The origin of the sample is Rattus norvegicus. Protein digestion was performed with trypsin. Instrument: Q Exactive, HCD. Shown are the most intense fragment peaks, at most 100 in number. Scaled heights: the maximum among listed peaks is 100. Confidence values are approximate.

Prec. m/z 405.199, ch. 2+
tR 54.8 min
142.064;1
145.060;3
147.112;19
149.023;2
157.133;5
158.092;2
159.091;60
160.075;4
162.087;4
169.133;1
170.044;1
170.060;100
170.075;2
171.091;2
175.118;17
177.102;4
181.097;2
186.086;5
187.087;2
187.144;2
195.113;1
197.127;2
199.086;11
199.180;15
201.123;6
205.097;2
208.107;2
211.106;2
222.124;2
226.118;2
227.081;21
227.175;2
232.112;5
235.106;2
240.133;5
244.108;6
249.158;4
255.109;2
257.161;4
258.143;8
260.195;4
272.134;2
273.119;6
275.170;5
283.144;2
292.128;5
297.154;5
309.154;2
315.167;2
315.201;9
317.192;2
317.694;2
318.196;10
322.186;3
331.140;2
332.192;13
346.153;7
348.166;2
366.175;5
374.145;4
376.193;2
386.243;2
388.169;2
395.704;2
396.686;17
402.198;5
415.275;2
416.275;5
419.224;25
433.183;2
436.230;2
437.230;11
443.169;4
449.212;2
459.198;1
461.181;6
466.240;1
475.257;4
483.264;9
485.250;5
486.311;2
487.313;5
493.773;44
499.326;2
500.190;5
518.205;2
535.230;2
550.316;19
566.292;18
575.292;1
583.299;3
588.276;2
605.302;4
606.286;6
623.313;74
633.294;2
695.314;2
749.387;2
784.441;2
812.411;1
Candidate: WGFSGQK - very high
Elemental formula: C38H52N10O10
Monoisotopic mass: 808.3868 Da
Explained intensity: 38%
Bond coverage: 6 of 6
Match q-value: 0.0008
Observed mass: 808.383 Da
Residues whose order the peaks leave open: none
Ions assigned: y(1) 147.112 | imm(W) 159.091 | b(2) 244.108 | internal SGQ-H2O 255.109 | y(2)-H2O 257.161 | y(2)-NH3 258.143 | internal SGQ 273.119 | y(2) 275.170 | internal GFS 292.128 | y(3)-NH3 315.167 | y(3) 332.192 | precursor-NH3^2 396.686 | y(4)-NH3 402.198 | y(4) 419.224 | b(5) 535.230 | y(5) 566.292 | y(6)-H2O 605.302 | y(6)-NH3 606.286 | y(6) 623.313